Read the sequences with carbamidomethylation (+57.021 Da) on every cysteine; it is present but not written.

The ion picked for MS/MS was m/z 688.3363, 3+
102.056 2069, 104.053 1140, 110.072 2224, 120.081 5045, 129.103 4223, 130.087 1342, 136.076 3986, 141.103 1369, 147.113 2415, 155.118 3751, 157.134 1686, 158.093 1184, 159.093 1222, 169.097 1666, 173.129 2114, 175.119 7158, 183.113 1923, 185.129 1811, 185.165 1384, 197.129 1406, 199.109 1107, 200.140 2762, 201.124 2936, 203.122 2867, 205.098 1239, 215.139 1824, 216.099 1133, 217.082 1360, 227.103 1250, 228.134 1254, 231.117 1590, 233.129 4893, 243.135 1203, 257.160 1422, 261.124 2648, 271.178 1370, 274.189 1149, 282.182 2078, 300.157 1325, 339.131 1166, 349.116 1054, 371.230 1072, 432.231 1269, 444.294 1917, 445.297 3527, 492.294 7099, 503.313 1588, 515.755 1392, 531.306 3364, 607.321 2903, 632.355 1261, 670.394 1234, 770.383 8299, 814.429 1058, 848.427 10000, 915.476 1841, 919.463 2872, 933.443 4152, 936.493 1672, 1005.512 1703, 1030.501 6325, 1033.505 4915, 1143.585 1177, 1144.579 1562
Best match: RQFVTTDANPYYDAFVR 99%
Elemental formula: C94H135N25O28; Monoisotopic mass: 2061.9908 Da; Precursor error: -1.8 ppm; Share of listed intensity explained: 58%; From protein: Leucine--tRNA ligase, cytoplasmic (leu-6, P10857); Residues: 238-254; Measured neutral mass: 2061.987 Da; Order not shown by the fragments: R1-F3, T6-D7, A14-F15
Assignments: 120.081 imm F; 136.076 imm Y; 158.093 y1-NH3+; 173.129 internal-VT-CO; 175.119 y1+; 183.113 internal-VT-H2O; 201.124 internal-VT; 217.082 internal-TD; 233.129 internal-PY-CO; 257.160 y2-NH3+; 261.124 internal-PY; 274.189 y2+; 432.231 b3+; 492.294 y4+; 503.313 a4+; 515.755 y8++; 531.306 b4+; 607.321 y5+; 632.355 b5+; 770.383 y6+; 848.427 b7+; 919.463 b8+; 933.443 y7+; 1005.512 a9+; 1030.501 y8+; 1033.505 b9+

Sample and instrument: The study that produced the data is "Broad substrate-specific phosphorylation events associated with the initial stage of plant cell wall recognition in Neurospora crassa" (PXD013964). The origin of the sample is Neurospora crassa. Sample details: strain: FGSC 2489; genotype: wild type; medium: Vogel's salts, pre-grown on 2% sucrose; treatment: D-galacturonic acid + L-rhamnose; dose: 1 mM each; time: 2 minute. For digestion, trypsin was used. Run on Q Exactive.